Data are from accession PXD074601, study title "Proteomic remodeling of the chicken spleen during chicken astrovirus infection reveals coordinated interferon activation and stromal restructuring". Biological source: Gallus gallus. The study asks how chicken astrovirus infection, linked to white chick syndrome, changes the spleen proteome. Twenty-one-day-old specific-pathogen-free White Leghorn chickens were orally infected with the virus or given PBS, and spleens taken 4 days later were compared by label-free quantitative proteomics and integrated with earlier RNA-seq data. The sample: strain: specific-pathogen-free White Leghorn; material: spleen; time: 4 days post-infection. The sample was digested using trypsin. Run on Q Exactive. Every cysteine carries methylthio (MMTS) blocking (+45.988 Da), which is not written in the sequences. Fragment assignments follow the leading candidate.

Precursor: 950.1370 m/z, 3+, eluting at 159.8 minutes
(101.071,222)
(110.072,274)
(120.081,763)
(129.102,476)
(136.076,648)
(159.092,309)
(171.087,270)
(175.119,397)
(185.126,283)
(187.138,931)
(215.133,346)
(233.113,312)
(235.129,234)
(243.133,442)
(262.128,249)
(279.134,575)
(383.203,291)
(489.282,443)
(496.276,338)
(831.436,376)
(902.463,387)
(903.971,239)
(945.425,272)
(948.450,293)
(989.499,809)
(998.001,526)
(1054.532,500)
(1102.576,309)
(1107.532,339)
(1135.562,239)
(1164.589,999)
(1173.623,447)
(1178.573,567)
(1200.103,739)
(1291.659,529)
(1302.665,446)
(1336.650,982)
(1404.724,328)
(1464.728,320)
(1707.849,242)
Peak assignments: 175.119 = y1; 1336.650 = y11; 1464.728 = y12; 1707.849 = y15; 903.971 = y16^2; 998.001 = y18^2; 1054.532 = y19^2; 1164.589 = y21^2; 1200.103 = y22^2; 1107.532 = y9-NH3; 989.499 = y18-NH3^2; 120.081 = Imm-F; 136.076 = Imm-Y
Suggested sequence: STNFAGYIGMVSGVKPDLFTLTMNER - probable, 90%
Modified residues: none | Elemental formula: C126H198N32O39S2 | Mass error: -1.5 ppm | Bonds covered: 9 of 25 | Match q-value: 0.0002 | Neutral mass: 2847.389 Da
Probable co-eluting peptide: ELLELEALSAAVESAGAAR/2 at m/z 950.51, with 243.133 = b2; 902.463 = y10; 1102.576 = y12; 1173.623 = y13; 1302.665 = y14